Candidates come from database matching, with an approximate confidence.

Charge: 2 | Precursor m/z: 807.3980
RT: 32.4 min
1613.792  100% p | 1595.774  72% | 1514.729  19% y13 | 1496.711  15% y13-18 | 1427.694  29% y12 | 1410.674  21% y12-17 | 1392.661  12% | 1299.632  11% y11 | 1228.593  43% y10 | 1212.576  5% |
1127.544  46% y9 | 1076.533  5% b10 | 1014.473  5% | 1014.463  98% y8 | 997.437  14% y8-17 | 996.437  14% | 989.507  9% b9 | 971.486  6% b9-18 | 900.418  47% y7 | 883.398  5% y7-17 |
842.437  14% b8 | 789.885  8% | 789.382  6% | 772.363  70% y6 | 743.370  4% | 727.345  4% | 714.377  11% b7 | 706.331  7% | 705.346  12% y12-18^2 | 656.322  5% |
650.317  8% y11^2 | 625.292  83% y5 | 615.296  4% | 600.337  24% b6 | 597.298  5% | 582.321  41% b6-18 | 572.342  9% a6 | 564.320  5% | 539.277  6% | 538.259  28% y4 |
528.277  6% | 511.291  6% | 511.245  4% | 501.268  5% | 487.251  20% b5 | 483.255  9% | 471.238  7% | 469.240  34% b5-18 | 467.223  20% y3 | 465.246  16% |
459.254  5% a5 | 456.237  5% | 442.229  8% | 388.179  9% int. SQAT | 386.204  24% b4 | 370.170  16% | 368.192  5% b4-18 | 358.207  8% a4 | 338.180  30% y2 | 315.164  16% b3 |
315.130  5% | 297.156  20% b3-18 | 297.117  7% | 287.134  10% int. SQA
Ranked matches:
#1 VSQATLNQFSAEYR	0.99
Chemical formula: C70H108N20O24
Mass error: -1.9 ppm
Backbone bonds with an ion: 12 of 13
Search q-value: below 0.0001
Protein match: TonB-dependent receptor (CCNA_00210, A0A0H3C4Q2)
Position in protein: 459-472
Taxon: Caulobacter vibrioides
Order taken from the database: Y13-R14

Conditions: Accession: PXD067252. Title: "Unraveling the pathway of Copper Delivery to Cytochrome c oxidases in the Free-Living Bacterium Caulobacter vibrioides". The sample was taken from Caulobacter vibrioides NA1000. Experimental condition: strain: NA1000; material: whole cells. The enzyme used for digestion was trypsin. Tandem mass spectra were obtained on timsTOF Pro.